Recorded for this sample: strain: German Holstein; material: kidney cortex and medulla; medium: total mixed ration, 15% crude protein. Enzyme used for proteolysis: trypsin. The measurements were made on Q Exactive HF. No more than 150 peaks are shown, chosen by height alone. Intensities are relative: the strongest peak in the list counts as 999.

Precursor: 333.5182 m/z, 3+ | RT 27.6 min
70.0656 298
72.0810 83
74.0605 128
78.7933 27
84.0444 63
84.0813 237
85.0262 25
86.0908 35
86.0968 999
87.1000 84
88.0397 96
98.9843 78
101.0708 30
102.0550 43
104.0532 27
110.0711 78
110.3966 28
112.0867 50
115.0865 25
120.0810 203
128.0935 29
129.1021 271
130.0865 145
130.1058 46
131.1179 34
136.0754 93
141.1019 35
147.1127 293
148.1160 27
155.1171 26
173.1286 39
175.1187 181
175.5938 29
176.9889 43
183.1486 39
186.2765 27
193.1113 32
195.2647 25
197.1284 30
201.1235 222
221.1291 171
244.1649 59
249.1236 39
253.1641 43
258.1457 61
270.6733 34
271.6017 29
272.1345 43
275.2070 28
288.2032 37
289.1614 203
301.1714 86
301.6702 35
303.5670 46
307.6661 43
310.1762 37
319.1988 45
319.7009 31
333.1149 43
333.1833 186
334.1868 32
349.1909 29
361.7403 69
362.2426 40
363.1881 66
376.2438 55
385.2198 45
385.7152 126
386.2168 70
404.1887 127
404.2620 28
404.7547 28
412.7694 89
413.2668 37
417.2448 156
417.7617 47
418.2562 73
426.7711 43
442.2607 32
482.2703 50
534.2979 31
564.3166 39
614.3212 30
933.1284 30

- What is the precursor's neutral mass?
  The value is 997.533 Da, the product of (m/z − 1.00728) and 3.

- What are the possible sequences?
  DLRPLDNR
Chance of being right: 0.99

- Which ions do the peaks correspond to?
  175.12 -> y(1), 289.16 -> y(2), 404.19 -> y(3), 614.32 -> y(5), 307.67 -> y(5)++, 385.72 -> y(6)++, 442.26 -> y(7)++, 385.22 -> b(3), 193.11 -> b(3)++, 482.27 -> b(4), 272.13 -> y(2)-NH3, 88.04 -> a(1), 201.12 -> a(2), 70.07 -> P immonium, 86.10 -> L/I immonium, 112.09 -> R-NH3 immonium, 87.10 -> L/I immonium iso1, 386.22 -> y(6)++ iso1

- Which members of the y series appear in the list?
  y1, y2, y3, y5, y6 and y7.

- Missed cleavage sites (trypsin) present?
  No site was missed.

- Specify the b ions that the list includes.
  b3 and b4.

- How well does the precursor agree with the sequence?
  A theoretical m/z of 333.5174 puts the error at +2.3 ppm.